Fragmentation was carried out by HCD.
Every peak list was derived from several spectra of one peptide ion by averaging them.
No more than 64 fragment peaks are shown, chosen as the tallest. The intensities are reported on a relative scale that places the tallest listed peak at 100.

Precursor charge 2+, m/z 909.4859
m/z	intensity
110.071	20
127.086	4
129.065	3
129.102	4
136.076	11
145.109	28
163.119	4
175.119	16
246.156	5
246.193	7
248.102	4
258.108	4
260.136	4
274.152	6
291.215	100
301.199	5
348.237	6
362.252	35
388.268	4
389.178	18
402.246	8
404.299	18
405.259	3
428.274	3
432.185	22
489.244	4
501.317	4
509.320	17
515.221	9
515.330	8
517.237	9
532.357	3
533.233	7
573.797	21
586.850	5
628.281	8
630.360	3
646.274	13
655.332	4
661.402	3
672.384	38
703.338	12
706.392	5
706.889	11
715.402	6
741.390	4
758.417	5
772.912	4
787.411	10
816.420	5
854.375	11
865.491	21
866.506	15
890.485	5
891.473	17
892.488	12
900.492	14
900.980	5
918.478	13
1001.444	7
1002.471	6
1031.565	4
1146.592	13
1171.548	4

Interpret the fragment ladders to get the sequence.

The neutral mass of the precursor (m/z 909.4859, 2+) is 1816.957 Da.

The y-ion series, read from the C-terminus, with a start of 19.018 (water plus a proton):
y1 291.215: +272.197 = K(+144.10)
y2 362.252: +71.037 = A
y3 509.320: +147.068 = F
y4 672.384: +163.064 = Y
y5 787.411: +115.027 = D
y6 900.492: +113.081 = L/I
Final y -> MH+: 917.47 = an unassigned stretch

b fragments, read from the N-terminus, starting with one proton (1.007):
b1 274.152: +273.145 = E with the terminal +144.10
b2 389.178: +115.026 = D
b3 517.237: +128.059 = Q
b4 646.274: +129.037 = E
b5 918.478: +272.204 = K(+144.10)
b6 1031.565: +113.087 = L/I
b7 1146.592: +115.027 = D

This spectrum was matched to [+144.1021]-EDQEK[+144.1021]LDYFAK[+144.1021], which has a computed mass of 1816.957 Da. These steps cannot tell L from I.

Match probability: 99%
Labelled peaks:
ion	m/z
immonium Y	136.076
tag ion	145.109
a1	246.156
int(QE)	258.108
b1	274.152
y1	291.215
y2	362.252
b2	389.178
int(EK[+144.1021])	402.246
a3	489.244
int(K[+144.1021]LD)	501.317
y3	509.320
int(EK[+144.1021]L)	515.330
b3	517.237
b7 2+	573.797
y7 2+	586.850
int(EK[+144.1021]LD)	630.360
b4	646.274
b8 2+	655.332
y4	672.384
y9-H2O 2+	706.392
y9-NH3 2+	706.889
y9 2+	715.402
y10 2+	772.912
y5	787.411
a5	890.485
y6	900.492
prec-NH3 2+	900.980
b5	918.478
b6	1031.565
b7	1146.592